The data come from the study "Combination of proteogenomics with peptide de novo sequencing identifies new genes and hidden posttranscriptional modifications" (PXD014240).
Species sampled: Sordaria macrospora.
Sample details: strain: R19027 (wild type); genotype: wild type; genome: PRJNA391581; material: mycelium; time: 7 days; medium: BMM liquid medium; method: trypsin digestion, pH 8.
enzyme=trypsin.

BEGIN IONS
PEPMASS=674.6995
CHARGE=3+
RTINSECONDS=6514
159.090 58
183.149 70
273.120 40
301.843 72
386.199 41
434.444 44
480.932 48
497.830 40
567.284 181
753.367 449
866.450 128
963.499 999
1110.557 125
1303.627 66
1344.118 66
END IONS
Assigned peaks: 963.50 (y7) | 753.37 (y5) | 567.28 (y4) | 866.45 (y6) | 1110.56 (y8) | 159.09 (imm(W)) | 386.20 (b4) | 273.12 (b3)
Suggested sequence: TGNIISALAAFPLWYQTR
How sure: probable
Runners-up: none
Formula: C95H144N24O25; Calculated mass: 2021.0734 Da; Protein's organism: Sordaria macrospora; Measured neutral mass: 2021.077 Da